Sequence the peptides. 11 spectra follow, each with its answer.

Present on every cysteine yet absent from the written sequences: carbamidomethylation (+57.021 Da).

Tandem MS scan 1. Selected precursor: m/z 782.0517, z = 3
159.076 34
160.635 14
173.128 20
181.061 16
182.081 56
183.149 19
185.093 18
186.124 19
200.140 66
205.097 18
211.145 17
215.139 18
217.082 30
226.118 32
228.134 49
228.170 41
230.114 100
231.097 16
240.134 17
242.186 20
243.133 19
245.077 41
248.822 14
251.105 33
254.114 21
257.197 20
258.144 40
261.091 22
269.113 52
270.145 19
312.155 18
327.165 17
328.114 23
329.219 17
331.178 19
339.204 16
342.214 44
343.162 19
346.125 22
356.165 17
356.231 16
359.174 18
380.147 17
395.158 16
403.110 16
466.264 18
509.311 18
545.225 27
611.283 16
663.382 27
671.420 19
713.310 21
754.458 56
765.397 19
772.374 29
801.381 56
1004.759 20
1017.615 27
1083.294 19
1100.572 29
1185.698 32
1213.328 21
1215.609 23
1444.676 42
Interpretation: VKNLDETVDDDGLKKQFESY as its M+1 isotope
Conf.: 0.90
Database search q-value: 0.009
Labelled peaks: 182.081 -> y1; 211.145 -> b2-NH3; 228.170 -> b2; 251.105 -> y2-H2O; 269.113 -> y2; 328.114 -> int(DET-H2O); 342.214 -> b3; 343.162 -> int(NLD); 346.125 -> int(DET); 356.231 -> int(KNL); 380.147 -> y3-H2O; 403.110 -> int(DDDG); 545.225 -> y4; 772.374 -> y13(2+); 801.381 -> y6; 1444.676 -> y12

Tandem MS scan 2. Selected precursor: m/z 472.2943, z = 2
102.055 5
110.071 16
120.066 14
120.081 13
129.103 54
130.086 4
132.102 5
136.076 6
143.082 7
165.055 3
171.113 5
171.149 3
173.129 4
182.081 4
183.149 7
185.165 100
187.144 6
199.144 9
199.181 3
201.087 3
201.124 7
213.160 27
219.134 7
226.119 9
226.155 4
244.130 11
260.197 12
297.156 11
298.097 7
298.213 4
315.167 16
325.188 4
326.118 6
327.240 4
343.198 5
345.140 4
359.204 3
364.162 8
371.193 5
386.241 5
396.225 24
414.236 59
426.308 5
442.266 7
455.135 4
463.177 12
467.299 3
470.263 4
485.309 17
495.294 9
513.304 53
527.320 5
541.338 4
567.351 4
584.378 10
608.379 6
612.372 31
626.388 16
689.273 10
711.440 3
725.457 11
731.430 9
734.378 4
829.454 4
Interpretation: VINSLVVSL
Conf.: 0.85
Runners-up: LVADKVVVT, probability 0.05
Labelled peaks, assuming the first: 132.102 -> y1; 185.165 -> a2; 201.124 -> y2-H2O; 213.160 -> b2; 219.134 -> y2; 297.156 -> int(INS-H2O); 315.167 -> int(INS); 386.241 -> a4; 396.225 -> b4-H2O; 414.236 -> b4; 527.320 -> b5; 608.379 -> b6-H2O; 626.388 -> b6; 725.457 -> b7; 731.430 -> y7

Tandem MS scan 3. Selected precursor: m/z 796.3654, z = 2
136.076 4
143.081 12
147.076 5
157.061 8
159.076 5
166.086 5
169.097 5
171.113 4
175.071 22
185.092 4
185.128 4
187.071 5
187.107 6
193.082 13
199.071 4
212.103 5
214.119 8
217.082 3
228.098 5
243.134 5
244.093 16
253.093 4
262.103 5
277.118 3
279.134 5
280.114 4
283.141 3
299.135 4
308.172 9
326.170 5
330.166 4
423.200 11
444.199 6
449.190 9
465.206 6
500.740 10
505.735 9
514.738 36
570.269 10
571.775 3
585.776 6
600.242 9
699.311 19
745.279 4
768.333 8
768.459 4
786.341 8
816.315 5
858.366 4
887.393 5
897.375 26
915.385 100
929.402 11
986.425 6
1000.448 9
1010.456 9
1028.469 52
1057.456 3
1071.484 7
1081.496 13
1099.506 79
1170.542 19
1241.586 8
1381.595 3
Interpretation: VAHDFESELAAAASSS
Conf.: 0.99
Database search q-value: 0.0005
Protein: Actin (act-5, O45815)
Position in protein: 219-234
Termini: one end was not made by the enzyme
Labelled peaks: 143.081 -> int(AA); 159.076 -> int(AS); 171.113 -> b2; 175.071 -> y2-H2O; 185.128 -> int(LA); 193.082 -> y2; 199.071 -> int(ES-H2O); 214.119 -> int(AAA); 217.082 -> int(ES); 243.134 -> int(EL); 253.093 -> int(HD); 262.103 -> y3-H2O; 277.118 -> int(FE); 280.114 -> y3; 308.172 -> b3; 330.166 -> int(SEL); 423.200 -> b4; 449.190 -> b8-H2O(2+); 505.735 -> b9-H2O(2+); 514.738 -> b9(2+); 570.269 -> b5; 585.776 -> b11(2+); 699.311 -> b6; 768.333 -> b7-H2O; 786.341 -> b7; 887.393 -> a8; 897.375 -> b8-H2O; 915.385 -> b8; 1010.456 -> b9-H2O; 1028.469 -> b9; 1081.496 -> b10-H2O; 1099.506 -> b10; 1170.542 -> b11; 1241.586 -> b12

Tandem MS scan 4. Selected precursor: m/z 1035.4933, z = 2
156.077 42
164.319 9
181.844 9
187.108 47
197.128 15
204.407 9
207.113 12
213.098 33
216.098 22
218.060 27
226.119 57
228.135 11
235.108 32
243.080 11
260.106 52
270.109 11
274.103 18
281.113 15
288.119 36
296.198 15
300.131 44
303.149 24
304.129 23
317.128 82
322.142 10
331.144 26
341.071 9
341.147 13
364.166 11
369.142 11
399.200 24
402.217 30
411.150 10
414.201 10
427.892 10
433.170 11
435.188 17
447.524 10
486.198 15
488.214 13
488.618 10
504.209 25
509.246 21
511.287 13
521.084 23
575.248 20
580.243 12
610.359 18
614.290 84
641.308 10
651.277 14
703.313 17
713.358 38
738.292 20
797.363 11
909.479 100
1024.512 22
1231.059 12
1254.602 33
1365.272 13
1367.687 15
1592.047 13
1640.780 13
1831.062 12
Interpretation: VCGISGELTEDPVVSQVSGH
Conf.: 0.99
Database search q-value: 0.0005
Protein: Pre-mRNA-processing factor 19 (prp-19, Q10051)
Position in protein: 4-23
Termini: one end was not made by the enzyme
Labelled peaks: 156.077 -> y1; 187.108 -> int(VS); 197.128 -> int(PV); 213.098 -> y2; 216.098 -> int(SQ); 218.060 -> int(CG); 228.135 -> int(QV); 260.106 -> b2; 274.103 -> int(SGE); 296.198 -> int(PVV); 300.131 -> y3; 317.128 -> b3; 331.144 -> int(CGI); 399.200 -> y4; 509.246 -> y5-H2O; 511.287 -> int(PVVSQ); 610.359 -> int(PVVSQV); 614.290 -> y6; 703.313 -> b7; 713.358 -> y7; 909.479 -> y9; 1024.512 -> y10; 1254.602 -> y12; 1367.687 -> y13; 1640.780 -> y16

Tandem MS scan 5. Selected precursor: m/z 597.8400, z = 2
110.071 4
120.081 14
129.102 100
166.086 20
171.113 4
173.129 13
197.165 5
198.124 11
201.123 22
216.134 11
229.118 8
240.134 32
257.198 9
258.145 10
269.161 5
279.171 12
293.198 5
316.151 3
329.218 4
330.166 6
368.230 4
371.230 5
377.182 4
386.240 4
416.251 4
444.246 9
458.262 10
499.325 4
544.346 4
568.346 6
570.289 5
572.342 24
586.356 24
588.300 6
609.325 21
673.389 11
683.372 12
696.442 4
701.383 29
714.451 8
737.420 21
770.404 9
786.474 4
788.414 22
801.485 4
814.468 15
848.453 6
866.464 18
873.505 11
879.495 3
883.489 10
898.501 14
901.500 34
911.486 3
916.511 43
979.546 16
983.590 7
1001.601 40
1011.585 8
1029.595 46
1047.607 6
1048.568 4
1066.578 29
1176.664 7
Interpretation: KSIEKKSDIF
Conf.: 0.99
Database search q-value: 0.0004
Protein: 2-oxoacid dehydrogenase acyltransferase catalytic domain-containing protein (dlat-2, O45279)
Position in protein: 81-90
Termini: one end was not made by the enzyme
Labelled peaks: 120.081 -> Imm-F; 166.086 -> y1; 173.129 -> int(SI-CO); 198.124 -> b2-H2O; 201.123 -> int(SI); 216.134 -> b2; 229.118 -> int(DI); 240.134 -> int(EK-H2O); 257.198 -> int(KK); 258.145 -> int(EK); 279.171 -> y2; 316.151 -> int(SDI); 329.218 -> b3; 330.166 -> int(SIE); 368.230 -> int(EKK-H2O); 371.230 -> int(IEK); 386.240 -> int(EKK); 444.246 -> int(KSDI); 458.262 -> b4; 499.325 -> int(IEKK); 568.346 -> b5-H2O; 586.356 -> b5; 609.325 -> y5; 696.442 -> b6-H2O; 714.451 -> b6; 737.420 -> y6; 801.485 -> b7; 848.453 -> y7-H2O; 866.464 -> y7; 898.501 -> b8-H2O; 916.511 -> b8; 979.546 -> y8; 1001.601 -> a9; 1011.585 -> b9-H2O; 1029.595 -> b9; 1048.568 -> y9-H2O; 1066.578 -> y9

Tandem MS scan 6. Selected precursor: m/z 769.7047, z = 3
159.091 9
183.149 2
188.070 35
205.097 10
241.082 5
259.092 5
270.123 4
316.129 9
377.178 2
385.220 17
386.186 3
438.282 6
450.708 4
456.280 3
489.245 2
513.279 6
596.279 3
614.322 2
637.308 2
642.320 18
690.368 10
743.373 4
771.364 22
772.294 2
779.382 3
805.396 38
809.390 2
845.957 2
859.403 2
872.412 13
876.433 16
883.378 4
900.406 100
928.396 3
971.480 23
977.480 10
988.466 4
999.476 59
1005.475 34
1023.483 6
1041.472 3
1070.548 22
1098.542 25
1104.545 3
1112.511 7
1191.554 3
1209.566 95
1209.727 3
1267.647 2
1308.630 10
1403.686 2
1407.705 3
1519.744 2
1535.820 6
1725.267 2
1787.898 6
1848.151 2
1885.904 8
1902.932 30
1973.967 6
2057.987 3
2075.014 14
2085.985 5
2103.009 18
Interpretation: RLDQEEEVVPAIRHDDAEW
Conf.: 0.99
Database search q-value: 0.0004
Protein: Calponin-homology (CH) domain-containing protein (fln-1, U4PBJ9)
Position in protein: 6-24
Termini: one end was not made by the enzyme
Labelled peaks: 159.091 -> Imm-W; 205.097 -> y1; 241.082 -> int(EE-H2O); 259.092 -> int(EE); 316.129 -> y2-H2O; 377.178 -> b6-H2O(2+); 385.220 -> b3; 386.186 -> b6(2+); 438.282 -> int(PAIR); 450.708 -> b7(2+); 513.279 -> b4; 596.279 -> y10-H2O(2+); 614.322 -> a5; 642.320 -> b5; 690.368 -> b12(2+); 743.373 -> a6; 771.364 -> b6; 772.294 -> y6; 872.412 -> a7; 883.378 -> b7-NH3; 900.406 -> b7; 928.396 -> y7; 971.480 -> a8; 999.476 -> b8; 1041.472 -> y8; 1070.548 -> a9; 1098.542 -> b9; 1112.511 -> y9; 1191.554 -> y10-H2O; 1209.566 -> y10; 1308.630 -> y11; 1407.705 -> y12; 1535.820 -> b13; 1787.898 -> b15; 1885.904 -> b16-NH3; 1902.932 -> b16; 1973.967 -> b17; 2075.014 -> a18; 2085.985 -> b18-NH3; 2103.009 -> b18

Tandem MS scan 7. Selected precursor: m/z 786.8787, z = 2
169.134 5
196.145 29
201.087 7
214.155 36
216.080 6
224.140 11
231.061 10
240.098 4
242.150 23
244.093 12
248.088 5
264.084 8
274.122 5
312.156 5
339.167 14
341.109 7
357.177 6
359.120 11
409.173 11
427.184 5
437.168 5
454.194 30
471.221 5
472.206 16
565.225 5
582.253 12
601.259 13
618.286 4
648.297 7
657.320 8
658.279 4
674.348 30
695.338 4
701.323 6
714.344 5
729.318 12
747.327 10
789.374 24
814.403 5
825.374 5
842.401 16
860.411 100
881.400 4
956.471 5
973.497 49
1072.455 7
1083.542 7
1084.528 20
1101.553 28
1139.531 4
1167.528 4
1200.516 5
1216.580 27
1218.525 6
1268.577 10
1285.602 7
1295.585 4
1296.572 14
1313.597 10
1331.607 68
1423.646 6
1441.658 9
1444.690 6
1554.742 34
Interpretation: QLDDQIADREEQL
Conf.: 0.99
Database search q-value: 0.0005
Protein: Pinin/SDK/MemA protein domain-containing protein (pnn-1, Q95ZQ5)
Position in protein: 280-292
Termini: one end was not made by the enzyme
Labelled peaks: 214.155 -> a2; 224.140 -> b2-H2O; 231.061 -> int(DD); 242.150 -> b2; 244.093 -> int(DQ); 339.167 -> b3-H2O; 357.177 -> b3; 359.120 -> int(DDQ); 454.194 -> b4-H2O; 472.206 -> b4; 582.253 -> b5-H2O; 648.297 -> b11-H2O(2+); 657.320 -> y5-NH3; 674.348 -> y5; 695.338 -> b6-H2O; 714.344 -> y12-NH3(2+); 789.374 -> y6; 842.401 -> y7-H2O; 860.411 -> y7; 881.400 -> b8-H2O; 956.471 -> y8-NH3; 973.497 -> y8; 1083.542 -> y9-H2O; 1084.528 -> y9-NH3; 1101.553 -> y9; 1167.528 -> b10-NH3; 1216.580 -> y10; 1285.602 -> a11; 1295.585 -> b11-H2O; 1296.572 -> b11-NH3; 1313.597 -> b11; 1331.607 -> y11; 1423.646 -> b12-H2O; 1441.658 -> b12; 1444.690 -> y12

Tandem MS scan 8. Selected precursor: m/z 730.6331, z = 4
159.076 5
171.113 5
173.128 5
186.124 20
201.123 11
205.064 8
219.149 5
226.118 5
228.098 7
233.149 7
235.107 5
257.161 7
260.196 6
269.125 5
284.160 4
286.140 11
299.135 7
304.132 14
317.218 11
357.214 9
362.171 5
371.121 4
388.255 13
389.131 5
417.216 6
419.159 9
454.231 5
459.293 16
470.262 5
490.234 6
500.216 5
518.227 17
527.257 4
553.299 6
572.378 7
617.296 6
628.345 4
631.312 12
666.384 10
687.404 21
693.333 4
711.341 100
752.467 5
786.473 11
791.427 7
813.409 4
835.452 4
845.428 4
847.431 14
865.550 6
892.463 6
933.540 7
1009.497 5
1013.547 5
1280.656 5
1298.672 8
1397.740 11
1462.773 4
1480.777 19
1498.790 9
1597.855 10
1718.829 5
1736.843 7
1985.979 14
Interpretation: LGDVKNGEKANATVTVADSDFVDIAAGKL as its M+1 isotope
Conf.: 0.99
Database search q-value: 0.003
Protein: SCP2 domain-containing protein (dhs-28, Q21481)
Position in protein: 373-401
Labelled peaks: 171.113 -> b2; 257.161 -> int(AGK); 260.196 -> y2; 286.140 -> b3; 317.218 -> y3; 362.171 -> int(DFV); 388.255 -> y4; 389.131 -> int(ADSD); 459.293 -> y5; 572.378 -> y6; 687.404 -> y7; 786.473 -> y8; 813.409 -> b8; 892.463 -> b18(2+); 933.540 -> y9; 1280.656 -> b13-H2O; 1298.672 -> b13; 1397.740 -> b14; 1480.777 -> b15-H2O; 1498.790 -> b15; 1597.855 -> b16; 1985.979 -> b20

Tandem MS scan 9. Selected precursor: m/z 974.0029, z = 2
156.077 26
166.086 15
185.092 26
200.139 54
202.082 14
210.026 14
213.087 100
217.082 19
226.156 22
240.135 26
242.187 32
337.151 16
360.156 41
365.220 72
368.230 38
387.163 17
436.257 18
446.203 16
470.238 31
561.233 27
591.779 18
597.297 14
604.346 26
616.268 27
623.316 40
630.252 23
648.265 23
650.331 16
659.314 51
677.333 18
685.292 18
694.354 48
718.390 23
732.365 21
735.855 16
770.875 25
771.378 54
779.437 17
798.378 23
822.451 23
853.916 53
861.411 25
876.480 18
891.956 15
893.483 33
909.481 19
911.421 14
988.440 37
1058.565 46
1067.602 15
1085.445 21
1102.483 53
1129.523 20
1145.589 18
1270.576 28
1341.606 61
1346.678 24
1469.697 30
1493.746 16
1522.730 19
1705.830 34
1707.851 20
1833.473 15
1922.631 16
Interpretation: LKPDFSNSPKDNPAAKAF
Conf.: 0.99
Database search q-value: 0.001
Termini: one end was not made by the enzyme
Labelled peaks: 166.086 -> y1; 242.187 -> b2; 365.220 -> y3; 436.257 -> y4; 604.346 -> y6; 718.390 -> y7; 1058.565 -> y10; 1145.589 -> y11; 1346.678 -> y13; 1493.746 -> y14; 1705.830 -> y16

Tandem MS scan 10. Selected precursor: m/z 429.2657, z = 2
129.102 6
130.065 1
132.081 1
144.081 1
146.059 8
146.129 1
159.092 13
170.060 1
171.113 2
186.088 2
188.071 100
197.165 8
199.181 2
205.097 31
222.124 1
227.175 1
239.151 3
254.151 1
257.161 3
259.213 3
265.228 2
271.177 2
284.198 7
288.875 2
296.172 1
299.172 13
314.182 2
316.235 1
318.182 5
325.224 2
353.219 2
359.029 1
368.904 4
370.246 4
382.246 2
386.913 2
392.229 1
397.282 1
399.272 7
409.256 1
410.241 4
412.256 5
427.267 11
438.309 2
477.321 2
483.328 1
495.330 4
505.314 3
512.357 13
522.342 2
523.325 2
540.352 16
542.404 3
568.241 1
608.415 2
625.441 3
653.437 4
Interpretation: KQGIILW
Conf.: 0.95
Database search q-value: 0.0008
Protein: Eukaryotic translation initiation factor 3 subunit B (eif-3.B, Q9XWI6)
Position in protein: 224-230
Termini: one end was not made by the enzyme
Labelled peaks: 159.092 -> Imm-W; 205.097 -> y1; 239.151 -> b2-H2O; 257.161 -> b2; 284.198 -> int(GII); 296.172 -> b3-H2O; 299.172 -> int(QGI); 314.182 -> b3; 318.182 -> y2; 397.282 -> int(GIIL); 399.272 -> a4; 409.256 -> b4-H2O; 410.241 -> b4-NH3; 412.256 -> int(QGII); 427.267 -> b4; 512.357 -> a5; 522.342 -> b5-H2O; 523.325 -> b5-NH3; 540.352 -> b5; 625.441 -> a6; 653.437 -> b6

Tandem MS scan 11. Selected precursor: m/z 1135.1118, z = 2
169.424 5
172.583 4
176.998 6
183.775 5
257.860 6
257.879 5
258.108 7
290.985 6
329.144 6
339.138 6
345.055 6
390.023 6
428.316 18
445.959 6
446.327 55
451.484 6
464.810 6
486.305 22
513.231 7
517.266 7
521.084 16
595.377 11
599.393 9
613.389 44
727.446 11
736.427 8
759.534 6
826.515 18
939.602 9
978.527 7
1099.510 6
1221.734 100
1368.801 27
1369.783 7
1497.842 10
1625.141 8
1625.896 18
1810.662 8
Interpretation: DLSASGIQEFPNAIVQLPRLT
Conf.: 0.90
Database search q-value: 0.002
Protein: Disease resistance R13L4/SHOC-2-like LRR domain-containing protein (CELE_F56A8.3, Q95ZS5)
Position in protein: 21-41
Termini: one end was not made by the enzyme
Labelled peaks: 258.108 -> int(QE); 486.305 -> y4; 513.231 -> b6-H2O; 599.393 -> y5; 727.446 -> y6; 826.515 -> y7; 939.602 -> y8; 1221.734 -> y11; 1368.801 -> y12; 1497.842 -> y13; 1625.896 -> y14

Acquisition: Sample organism: Caenorhabditis elegans. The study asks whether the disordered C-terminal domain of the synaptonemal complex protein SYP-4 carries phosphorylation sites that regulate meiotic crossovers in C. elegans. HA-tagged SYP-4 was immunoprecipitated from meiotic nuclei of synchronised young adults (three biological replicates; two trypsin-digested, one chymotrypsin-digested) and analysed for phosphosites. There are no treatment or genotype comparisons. Peptides were generated by digestion with chymotrypsin.